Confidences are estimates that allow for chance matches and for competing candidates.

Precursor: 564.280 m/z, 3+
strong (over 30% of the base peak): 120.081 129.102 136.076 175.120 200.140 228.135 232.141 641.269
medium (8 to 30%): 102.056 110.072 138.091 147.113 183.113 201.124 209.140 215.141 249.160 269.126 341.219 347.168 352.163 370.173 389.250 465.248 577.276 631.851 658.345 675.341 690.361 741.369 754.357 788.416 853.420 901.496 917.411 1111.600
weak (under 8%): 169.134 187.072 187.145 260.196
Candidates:
1. YKPGNTLYLFM[+15.9949]DGR (good)
Modifications: oxidation on M11
Formula: C77H115N19O22S
Calculated mass: 1689.8185 Da
Matched intensity: 41%
Bonds covered: 6 of 13
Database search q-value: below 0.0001
Source protein: Ribosome maturation factor RimM (rimM, O31740)
Protein positions: 34-47
Measured neutral mass: 1689.818 Da
Fragment assignments: 175.120: y_1, 232.141: y_2, 347.168: y_3, 641.269: y_5, 754.357: y_6, 917.411: y_7, 577.276: y_5-CH4SO, 690.361: y_6-CH4SO, 853.420: y_7-CH4SO, 269.126: PGN internal, 370.173: PGNT internal, 120.081: imm(F), 136.076: imm(Y)

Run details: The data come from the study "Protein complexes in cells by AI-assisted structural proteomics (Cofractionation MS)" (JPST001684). The sample under study is from Bacillus subtilis subsp. subtilis str. 168. The sample: strain: 168. Cleavage enzyme: trypsin. Measurements were performed with Q Exactive as the instrument.